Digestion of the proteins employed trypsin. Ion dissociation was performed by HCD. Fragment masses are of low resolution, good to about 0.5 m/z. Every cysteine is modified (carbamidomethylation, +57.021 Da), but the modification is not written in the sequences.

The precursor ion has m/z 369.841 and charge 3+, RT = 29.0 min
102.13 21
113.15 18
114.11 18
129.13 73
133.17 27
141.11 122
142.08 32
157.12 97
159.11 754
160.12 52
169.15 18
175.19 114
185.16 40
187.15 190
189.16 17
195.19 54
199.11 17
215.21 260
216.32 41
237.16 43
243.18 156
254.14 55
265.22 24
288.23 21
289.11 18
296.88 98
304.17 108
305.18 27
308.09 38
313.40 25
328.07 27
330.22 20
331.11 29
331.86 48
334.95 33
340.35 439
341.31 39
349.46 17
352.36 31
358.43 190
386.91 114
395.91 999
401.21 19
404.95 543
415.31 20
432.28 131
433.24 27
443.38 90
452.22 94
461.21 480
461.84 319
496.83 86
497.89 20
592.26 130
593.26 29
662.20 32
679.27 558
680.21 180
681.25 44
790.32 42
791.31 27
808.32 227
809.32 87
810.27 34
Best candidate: DALESCKER
Reliability: almost certain
Mods: only the fixed ones
Intensity explained: 73%
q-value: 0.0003
Residues whose order the peaks leave open: none
Peak annotations:
| m/z | ion |
|---|---|
| 157.12 | y1-H2O+ |
| 159.11 | a2+ |
| 175.19 | y1+ |
| 187.15 | b2+ |
| 215.21 | b4++ |
| 296.88 | y4++ |
| 304.17 | y2+ |
| 340.35 | y5++ |
| 395.91 | y6-H2O++ |
| 404.95 | y6++ |
| 415.31 | y3-NH3+ |
| 432.28 | y3+ |
| 433.24 | y3+ iso1 |
| 452.22 | y7-H2O++ |
| 461.21 | y7++ |
| 496.83 | y8++ |
| 592.26 | y4+ |
| 593.26 | y4+ iso1 |
| 679.27 | y5+ |
| 680.21 | y5+ iso1 |
| 808.32 | y6+ |
| 809.32 | y6+ iso1 |